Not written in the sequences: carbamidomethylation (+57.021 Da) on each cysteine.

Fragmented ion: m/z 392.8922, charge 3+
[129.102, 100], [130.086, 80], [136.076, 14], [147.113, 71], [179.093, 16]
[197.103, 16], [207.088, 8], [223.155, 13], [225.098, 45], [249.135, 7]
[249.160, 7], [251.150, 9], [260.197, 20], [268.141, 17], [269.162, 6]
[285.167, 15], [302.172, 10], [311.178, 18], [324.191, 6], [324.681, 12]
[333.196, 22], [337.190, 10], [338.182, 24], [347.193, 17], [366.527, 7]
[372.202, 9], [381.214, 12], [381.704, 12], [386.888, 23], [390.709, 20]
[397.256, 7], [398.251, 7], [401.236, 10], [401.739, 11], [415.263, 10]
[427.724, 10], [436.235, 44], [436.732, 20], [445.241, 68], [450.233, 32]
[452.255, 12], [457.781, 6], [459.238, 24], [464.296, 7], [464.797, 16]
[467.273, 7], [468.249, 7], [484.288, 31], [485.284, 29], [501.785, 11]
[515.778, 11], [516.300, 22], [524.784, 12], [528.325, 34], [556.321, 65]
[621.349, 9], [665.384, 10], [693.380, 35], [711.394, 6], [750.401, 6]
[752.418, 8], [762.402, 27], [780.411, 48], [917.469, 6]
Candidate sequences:
  QRISAHSHIK (confident, 98%)
Chemical formula: C50H85N19O14 | Precursor mass error: +2.1 ppm | Share of listed intensity explained: 69% | Bonds covered: 8 of 9 | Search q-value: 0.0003 | Protein match: RuvB-like helicase (LOC113495045, A0A7E5VM91) | Residues: 13-22 | Protein's organism: Trichoplusia ni | Measured neutral mass: 1175.655 Da | Cleavage: one end was not made by the enzyme | Order not shown by the fragments: Q1-R2
Fragment matches:
129.102 → y1-H2O
130.086 → y1-NH3
147.113 → y1
556.321 → b5
780.411 → b7
225.098 → int HS
693.380 → b6
528.325 → a5
450.233 → b8-H2O^2+
484.288 → y4
485.284 → b4
762.402 → b7-H2O
338.182 → int SHI
459.238 → b8^2+
386.888 → p-H2O^3+
390.709 → b7^2+
260.197 → y2
311.178 → y5^2+
347.193 → b6^2+
268.141 → b2-NH3
197.103 → int HS-CO
285.167 → b2
223.155 → int HI-CO
381.704 → b7-H2O^2+
515.778 → b9^2+
665.384 → a6
302.172 → y5-H2O^2+
621.349 → y5
251.150 → int HI
207.088 → int HS-H2O
752.418 → a7
467.273 → b4-H2O
398.251 → b3
397.256 → y3
917.469 → b8

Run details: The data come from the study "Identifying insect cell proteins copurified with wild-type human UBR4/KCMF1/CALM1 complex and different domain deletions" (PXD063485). The specimen is from Trichoplusia ni. Experimental condition: strain: High Five cells; material: purified recombinant human UBR4/KCMF1/CALM1 complex with copurified insect proteins; extract: HisTrap affinity and size-exclusion purification. Digested with trypsin. Fragmentation: HCD; instrument: Orbitrap Exploris 480.